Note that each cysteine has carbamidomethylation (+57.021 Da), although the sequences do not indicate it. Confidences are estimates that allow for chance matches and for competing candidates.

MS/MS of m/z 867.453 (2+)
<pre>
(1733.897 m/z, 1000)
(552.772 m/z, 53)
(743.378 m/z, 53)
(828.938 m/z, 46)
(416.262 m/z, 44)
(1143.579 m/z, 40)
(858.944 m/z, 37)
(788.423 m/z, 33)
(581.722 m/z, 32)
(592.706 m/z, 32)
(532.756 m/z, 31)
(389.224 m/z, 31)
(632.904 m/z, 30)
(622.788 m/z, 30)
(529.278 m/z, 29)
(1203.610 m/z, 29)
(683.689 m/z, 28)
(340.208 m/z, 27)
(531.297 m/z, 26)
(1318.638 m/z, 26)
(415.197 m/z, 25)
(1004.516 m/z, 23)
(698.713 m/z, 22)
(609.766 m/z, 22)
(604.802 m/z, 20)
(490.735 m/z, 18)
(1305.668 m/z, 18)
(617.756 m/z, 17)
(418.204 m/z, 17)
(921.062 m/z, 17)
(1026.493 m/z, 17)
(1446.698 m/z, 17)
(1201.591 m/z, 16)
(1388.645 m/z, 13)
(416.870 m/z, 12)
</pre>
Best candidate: FLQGAGTDRGTVDQIR
ID confidence: very likely, 90%
Cleavages seen: 6 of 15
Measured neutral mass: 1732.891 Da
Peak labels:
- 1733.897: precursor
- 552.772: b11++
- 416.262: y3
- 1143.579: y10-NH3
- 858.944: precursor-NH3++
- 788.423: y7
- 389.224: b3
- 1203.610: b12
- 531.297: y4
- 1318.638: b13
- 1446.698: b14

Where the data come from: Sample: Chlamydomonas reinhardtii. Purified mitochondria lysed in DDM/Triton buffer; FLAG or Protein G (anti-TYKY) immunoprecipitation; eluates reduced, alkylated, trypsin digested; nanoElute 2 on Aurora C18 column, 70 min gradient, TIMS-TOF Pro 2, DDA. Sample details: material: purified mitochondria; extract: immunoprecipitation eluate. Cleavage enzyme: trypsin. Acquired on Q Exactive.